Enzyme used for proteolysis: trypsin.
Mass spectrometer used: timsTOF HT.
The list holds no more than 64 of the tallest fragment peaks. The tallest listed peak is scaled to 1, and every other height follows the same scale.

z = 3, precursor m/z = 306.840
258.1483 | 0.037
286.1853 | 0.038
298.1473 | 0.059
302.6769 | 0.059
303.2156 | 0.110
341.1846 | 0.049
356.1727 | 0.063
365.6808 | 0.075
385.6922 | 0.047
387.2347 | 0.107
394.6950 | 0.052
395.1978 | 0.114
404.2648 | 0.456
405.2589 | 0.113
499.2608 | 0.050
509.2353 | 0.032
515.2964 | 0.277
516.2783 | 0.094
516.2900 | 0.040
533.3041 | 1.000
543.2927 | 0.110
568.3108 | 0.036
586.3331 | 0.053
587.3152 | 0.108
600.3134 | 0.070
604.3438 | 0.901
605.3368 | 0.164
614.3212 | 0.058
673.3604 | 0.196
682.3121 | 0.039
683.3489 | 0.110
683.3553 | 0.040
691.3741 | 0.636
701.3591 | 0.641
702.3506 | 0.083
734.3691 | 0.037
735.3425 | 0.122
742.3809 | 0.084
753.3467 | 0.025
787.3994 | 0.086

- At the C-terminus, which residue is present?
  R = arginine.

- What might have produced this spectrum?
  LNSAETKR
Chance of being right: 0.99

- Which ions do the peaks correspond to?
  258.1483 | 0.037 y4-H2O++
286.1853 | 0.038 y2-NH3
298.1473 | 0.059 ?
302.6769 | 0.059 y5++
303.2156 | 0.110 y2
341.1846 | 0.049 ?
356.1727 | 0.063 ?
365.6808 | 0.075 ?
385.6922 | 0.047 ?
387.2347 | 0.107 y3-NH3
394.6950 | 0.052 y7-NH3++
395.1978 | 0.114 ?
404.2648 | 0.456 y3
405.2589 | 0.113 ?
499.2608 | 0.050 ?
509.2353 | 0.032 ?
515.2964 | 0.277 y4-H2O
516.2783 | 0.094 y4-NH3
516.2900 | 0.040 ?
533.3041 | 1.000 y4
543.2927 | 0.110 ?
568.3108 | 0.036 ?
586.3331 | 0.053 y5-H2O
587.3152 | 0.108 y5-NH3
600.3134 | 0.070 ?
604.3438 | 0.901 y5
605.3368 | 0.164 ?
614.3212 | 0.058 ?
673.3604 | 0.196 y6-H2O
682.3121 | 0.039 ?
683.3489 | 0.110 ?
683.3553 | 0.040 ?
691.3741 | 0.636 y6
701.3591 | 0.641 ?
702.3506 | 0.083 ?
734.3691 | 0.037 ?
735.3425 | 0.122 ?
742.3809 | 0.084 ?
753.3467 | 0.025 ?
787.3994 | 0.086 y7-H2O